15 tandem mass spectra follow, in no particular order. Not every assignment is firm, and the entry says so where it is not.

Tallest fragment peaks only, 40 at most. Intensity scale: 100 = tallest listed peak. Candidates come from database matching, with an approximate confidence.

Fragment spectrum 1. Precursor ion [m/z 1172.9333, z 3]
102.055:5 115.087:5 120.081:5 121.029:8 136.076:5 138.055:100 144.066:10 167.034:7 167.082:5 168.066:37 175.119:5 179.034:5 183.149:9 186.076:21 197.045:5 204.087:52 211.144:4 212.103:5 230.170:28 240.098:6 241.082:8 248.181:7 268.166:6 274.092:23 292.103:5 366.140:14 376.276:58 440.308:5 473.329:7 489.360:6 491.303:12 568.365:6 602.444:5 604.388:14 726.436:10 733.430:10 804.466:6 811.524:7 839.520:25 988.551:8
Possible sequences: no peptide assigned

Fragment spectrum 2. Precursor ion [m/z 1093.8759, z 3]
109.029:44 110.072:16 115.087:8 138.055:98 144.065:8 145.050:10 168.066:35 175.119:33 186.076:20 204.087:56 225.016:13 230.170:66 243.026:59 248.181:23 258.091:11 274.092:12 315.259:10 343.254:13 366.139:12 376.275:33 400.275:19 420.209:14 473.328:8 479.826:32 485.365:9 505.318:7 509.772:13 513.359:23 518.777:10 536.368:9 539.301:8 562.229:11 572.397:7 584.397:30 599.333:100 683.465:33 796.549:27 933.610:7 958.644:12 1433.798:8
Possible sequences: not identified

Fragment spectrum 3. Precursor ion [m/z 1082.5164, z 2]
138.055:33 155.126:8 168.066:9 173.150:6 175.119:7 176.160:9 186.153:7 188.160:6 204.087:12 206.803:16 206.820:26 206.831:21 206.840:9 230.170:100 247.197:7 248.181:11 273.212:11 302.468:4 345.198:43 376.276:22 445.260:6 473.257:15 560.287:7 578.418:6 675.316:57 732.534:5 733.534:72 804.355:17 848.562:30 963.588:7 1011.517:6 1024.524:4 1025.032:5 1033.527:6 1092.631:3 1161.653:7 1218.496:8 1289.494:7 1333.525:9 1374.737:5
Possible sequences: {"(+229.16)-DQSDETS(+79.97)EDDK(+229.16)K(+229.16)": 0.85, "(+229.16)-DQSDET(+79.97)SEDDK(+229.16)K(+229.16)": 0.10}
The site of the modification is ambiguous.
Modified residues: a TMT 6/10/11-plex tag on the N-terminus, phosphorylation on S7, a TMT 6/10/11-plex tag on K11 and a TMT 6/10/11-plex tag on K12
Chemical formula: C77[13C]12H146N18[15N]3O38P
Fragment annotation (top candidate): 376.28 is y1 | 733.53 is y2 | 848.56 is y3 | 963.59 is y4 | 1092.63 is y5 | 345.20 is b1 | 473.26 is b2 | 560.29 is b3 | 675.32 is b4 | 804.36 is b5 | 1161.65 is y6-H3PO4 | 1218.50 is b9-H3PO4 | 1333.53 is b10-H3PO4 | 445.26 is a2 | 1033.53 is p-H3PO4(2+) | 230.17 is intact tag

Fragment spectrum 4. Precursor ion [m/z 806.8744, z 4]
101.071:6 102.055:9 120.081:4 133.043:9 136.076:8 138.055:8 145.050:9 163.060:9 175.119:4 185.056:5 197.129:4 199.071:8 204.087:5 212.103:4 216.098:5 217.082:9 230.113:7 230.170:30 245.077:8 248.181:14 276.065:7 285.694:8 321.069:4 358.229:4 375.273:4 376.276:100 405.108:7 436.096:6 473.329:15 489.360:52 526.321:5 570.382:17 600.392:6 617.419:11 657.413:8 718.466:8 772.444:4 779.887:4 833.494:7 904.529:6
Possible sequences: unknown

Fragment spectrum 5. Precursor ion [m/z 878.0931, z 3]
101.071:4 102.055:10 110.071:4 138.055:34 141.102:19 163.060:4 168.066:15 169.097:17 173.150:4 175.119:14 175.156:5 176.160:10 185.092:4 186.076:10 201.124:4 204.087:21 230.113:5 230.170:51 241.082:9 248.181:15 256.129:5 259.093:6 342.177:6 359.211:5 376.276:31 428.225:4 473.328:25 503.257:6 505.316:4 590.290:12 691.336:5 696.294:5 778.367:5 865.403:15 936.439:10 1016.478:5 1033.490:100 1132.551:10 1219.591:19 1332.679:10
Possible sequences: {"(+229.16)-ETRTSSES(+79.97)IISVPASSTSGSPSR": 0.30, "(+229.16)-ETRTSS(+79.97)ESIISVPASSTSGSPSR": 0.25, "(+229.16)-ETRTS(+79.97)SESIISVPASSTSGSPSR": 0.20, "(+229.16)-ETRT(+79.97)SSESIISVPASSTSGSPSR": 0.10}
The site of the modification is ambiguous.
Fragment annotation (top candidate): 175.12 is y1 | 503.26 is y5 | 590.29 is y6 | 691.34 is y7 | 778.37 is y8 | 865.40 is y9 | 936.44 is y10 | 1033.49 is y11 | 1132.55 is y12 | 1219.59 is y13 | 1332.68 is y14 | 359.21 is b1 | 342.18 is y3-NH3 | 428.23 is y4-H2O | 141.10 is int(PA-CO) | 169.10 is int(PA) | 185.09 is int(SP) | 201.12 is int(IS) | 256.13 is int(PAS) | 102.06 is imm. E | 230.17 is intact tag

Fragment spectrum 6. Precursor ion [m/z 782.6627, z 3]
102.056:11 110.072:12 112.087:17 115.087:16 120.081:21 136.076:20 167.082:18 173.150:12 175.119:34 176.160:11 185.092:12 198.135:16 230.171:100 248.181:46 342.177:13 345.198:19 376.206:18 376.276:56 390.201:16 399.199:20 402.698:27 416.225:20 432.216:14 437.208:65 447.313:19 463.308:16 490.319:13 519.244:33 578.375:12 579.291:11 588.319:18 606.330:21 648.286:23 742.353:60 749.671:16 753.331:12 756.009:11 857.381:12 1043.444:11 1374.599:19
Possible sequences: {"(+229.16)-C(+57.02)EERS(+79.97)PSFGEDYYGPSR as its M+1 isotope": 0.99}
Modified residues: a TMT 6/10/11-plex tag on the N-terminus, carbamidomethylation on C1 and phosphorylation on S5
Chemical formula: C94[13C]4H143N25[15N]O37PS
Fragment annotation: 175.12 is y1 | 416.23 is y4 | 579.29 is y5 | 742.35 is y6 | 857.38 is y7 | 1043.44 is y9 | 1374.60 is y12 | 390.20 is b1 | 519.24 is b2 | 648.29 is b3 | 402.70 is b4(2+) | 342.18 is y3-NH3 | 399.20 is y4-NH3 | 437.21 is b5-H3PO4(2+) | 753.33 is b11-H3PO4(2+) | 749.67 is p-H3PO4(3+) | 167.08 is int(PS-H2O) | 185.09 is int(PS) | 102.06 is imm. E | 112.09 is imm. R-NH3 | 120.08 is imm. F | 136.08 is imm. Y | 230.17 is intact tag

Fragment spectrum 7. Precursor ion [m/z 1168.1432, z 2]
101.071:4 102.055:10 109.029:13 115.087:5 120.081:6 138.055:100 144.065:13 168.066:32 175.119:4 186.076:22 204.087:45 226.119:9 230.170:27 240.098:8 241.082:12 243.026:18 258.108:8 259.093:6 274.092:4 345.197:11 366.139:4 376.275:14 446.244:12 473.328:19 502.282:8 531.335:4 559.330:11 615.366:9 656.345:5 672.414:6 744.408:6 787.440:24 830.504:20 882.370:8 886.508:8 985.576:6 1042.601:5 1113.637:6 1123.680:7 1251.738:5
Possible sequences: no confident match

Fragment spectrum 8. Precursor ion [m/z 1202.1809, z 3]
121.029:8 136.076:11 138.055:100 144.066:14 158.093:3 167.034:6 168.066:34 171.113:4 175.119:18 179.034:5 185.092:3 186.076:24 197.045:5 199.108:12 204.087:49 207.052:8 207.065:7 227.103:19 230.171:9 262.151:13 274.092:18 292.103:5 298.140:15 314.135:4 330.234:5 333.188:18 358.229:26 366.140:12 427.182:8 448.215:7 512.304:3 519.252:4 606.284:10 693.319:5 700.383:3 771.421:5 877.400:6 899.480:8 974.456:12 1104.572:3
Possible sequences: not identified

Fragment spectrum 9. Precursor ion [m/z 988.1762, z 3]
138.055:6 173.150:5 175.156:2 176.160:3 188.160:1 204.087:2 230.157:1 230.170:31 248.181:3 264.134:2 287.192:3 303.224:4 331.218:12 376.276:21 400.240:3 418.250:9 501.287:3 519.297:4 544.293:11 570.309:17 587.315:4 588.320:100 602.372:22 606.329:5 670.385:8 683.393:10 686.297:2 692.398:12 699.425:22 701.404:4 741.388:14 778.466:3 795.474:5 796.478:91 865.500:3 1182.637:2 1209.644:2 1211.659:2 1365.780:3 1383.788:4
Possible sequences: no peptide assigned

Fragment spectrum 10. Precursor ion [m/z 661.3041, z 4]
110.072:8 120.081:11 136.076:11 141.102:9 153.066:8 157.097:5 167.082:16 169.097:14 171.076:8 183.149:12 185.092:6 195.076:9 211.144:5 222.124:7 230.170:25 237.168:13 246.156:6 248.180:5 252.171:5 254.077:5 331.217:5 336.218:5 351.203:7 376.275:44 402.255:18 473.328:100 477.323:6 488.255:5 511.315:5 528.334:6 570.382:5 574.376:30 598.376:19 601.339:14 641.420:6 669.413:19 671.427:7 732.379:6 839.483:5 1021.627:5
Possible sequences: unknown

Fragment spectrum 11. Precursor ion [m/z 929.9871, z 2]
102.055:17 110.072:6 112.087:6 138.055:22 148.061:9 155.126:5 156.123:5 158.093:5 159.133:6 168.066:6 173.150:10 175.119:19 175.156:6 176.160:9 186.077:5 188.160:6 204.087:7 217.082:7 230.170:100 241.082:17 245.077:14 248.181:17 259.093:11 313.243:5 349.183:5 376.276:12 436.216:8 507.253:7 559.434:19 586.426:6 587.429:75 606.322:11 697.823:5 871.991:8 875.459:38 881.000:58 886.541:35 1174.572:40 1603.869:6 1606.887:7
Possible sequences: {"(+229.16)-K(+229.16)PSDS(+79.97)LSVASSSR": 0.50, "(+229.16)-K(+229.16)PSDSLS(+79.97)VASSSR": 0.45}
The site of the modification is ambiguous.
Fragment annotation (top candidate): 175.12 is y1 | 349.18 is y3 | 436.22 is y4 | 507.25 is y5 | 606.32 is y6 | 587.43 is b1 | 886.54 is b4 | 158.09 is y1-NH3 | 875.46 is y9-H3PO4 | 1174.57 is y12-H3PO4 | 559.43 is a1 | 881.00 is p-H3PO4(2+) | 112.09 is imm. R-NH3 | 230.17 is intact tag

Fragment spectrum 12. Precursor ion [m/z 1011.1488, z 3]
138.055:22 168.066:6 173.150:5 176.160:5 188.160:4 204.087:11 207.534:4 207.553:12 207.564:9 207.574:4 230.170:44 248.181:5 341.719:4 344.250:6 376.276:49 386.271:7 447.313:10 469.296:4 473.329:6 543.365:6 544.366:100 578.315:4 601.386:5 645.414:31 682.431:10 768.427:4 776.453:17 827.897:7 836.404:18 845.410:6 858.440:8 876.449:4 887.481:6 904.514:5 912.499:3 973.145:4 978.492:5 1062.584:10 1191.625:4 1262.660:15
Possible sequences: {"(+229.16)-RRAS(+79.97)WASENGETDAEGTQMTPAK(+229.16)": 0.85, "(+229.16)-RRASWAS(+79.97)ENGETDAEGTQMTPAK(+229.16)": 0.10}
The site of the modification is ambiguous.
Modified residues: a TMT 6/10/11-plex tag on the N-terminus, phosphorylation on S4 and a TMT 6/10/11-plex tag on K23
Chemical formula: C117[13C]8H202N35[15N]2O46PS
Fragment annotation (top candidate): 376.28 is y1 | 447.31 is y2 | 544.37 is y3 | 645.41 is y4 | 776.45 is y5 | 904.51 is y6 | 1062.58 is y8 | 1191.63 is y9 | 1262.66 is y10 | 386.27 is b1 | 887.48 is y6-NH3 | 682.43 is b4-H3PO4 | 341.72 is b4-H3PO4(2+) | 578.32 is b8-H3PO4(2+) | 836.40 is b13-H3PO4(2+) | 978.49 is p-H3PO4(3+) | 230.17 is intact tag

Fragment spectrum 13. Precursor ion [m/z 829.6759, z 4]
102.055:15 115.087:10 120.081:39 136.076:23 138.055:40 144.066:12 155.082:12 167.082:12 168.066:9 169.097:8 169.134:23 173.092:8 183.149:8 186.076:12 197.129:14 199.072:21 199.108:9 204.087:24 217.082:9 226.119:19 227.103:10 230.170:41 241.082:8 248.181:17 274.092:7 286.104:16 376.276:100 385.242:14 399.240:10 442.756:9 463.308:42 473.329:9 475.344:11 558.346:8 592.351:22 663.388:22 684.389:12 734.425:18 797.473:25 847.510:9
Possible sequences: unknown

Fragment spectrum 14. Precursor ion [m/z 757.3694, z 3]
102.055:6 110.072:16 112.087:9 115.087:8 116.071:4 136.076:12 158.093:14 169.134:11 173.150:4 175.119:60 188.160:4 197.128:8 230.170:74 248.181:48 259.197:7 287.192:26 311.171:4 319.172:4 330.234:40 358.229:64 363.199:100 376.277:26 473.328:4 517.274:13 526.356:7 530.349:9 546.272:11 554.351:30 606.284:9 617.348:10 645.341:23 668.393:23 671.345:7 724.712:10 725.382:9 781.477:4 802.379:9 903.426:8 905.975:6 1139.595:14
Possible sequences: {"(+229.16)-GAPVNIS(+79.97)SSDLTGRQDTSR": 0.45, "(+229.16)-GAPVNISS(+79.97)SDLTGRQDTSR": 0.30, "(+229.16)-GAPVNISSS(+79.97)DLTGRQDTSR": 0.20}
The site of the modification is ambiguous.
Fragment annotation (top candidate): 175.12 is y1 | 363.20 is y3 | 606.28 is y5 | 517.27 is y9(2+) | 287.19 is b1 | 358.23 is b2 | 554.35 is b4 | 668.39 is b5 | 781.48 is b6 | 158.09 is y1-NH3 | 802.38 is y7-NH3 | 903.43 is y8-NH3 | 1139.60 is b10-H3PO4 | 259.20 is a1 | 330.23 is a2 | 526.36 is a4 | 724.71 is p-H3PO4(3+) | 169.13 is int(PV-CO) | 197.13 is int(PV) | 311.17 is int(PVN) | 112.09 is imm. R-NH3 | 230.17 is intact tag

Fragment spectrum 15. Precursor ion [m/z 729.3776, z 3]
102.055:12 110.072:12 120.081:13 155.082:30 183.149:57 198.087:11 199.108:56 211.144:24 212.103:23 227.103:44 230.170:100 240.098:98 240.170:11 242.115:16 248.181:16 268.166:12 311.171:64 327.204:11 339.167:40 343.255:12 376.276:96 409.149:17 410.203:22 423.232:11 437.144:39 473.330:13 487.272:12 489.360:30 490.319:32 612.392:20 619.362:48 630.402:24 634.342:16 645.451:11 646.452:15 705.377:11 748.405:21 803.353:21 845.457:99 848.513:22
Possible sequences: {"(+229.16)-TSS(+79.97)FAASGPLIPEENK(+229.16)": 0.50, "(+229.16)-TS(+79.97)SFAASGPLIPEENK(+229.16)": 0.40, "(+229.16)-T(+79.97)SSFAASGPLIPEENK(+229.16)": 0.05}
The site of the modification is ambiguous.
Fragment annotation (top candidate): 376.28 is y1 | 490.32 is y2 | 619.36 is y3 | 748.41 is y4 | 845.46 is y5 | 423.23 is y5(2+) | 803.35 is b5 | 487.27 is b3-H3PO4 | 634.34 is b4-H3PO4 | 705.38 is b5-H3PO4 | 242.12 is int(SGP) | 268.17 is int(GPL) | 102.06 is imm. E | 120.08 is imm. F | 230.17 is intact tag

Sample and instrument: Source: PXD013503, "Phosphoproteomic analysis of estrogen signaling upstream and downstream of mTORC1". Sample source (organism): Homo sapiens. Measured on Q Exactive.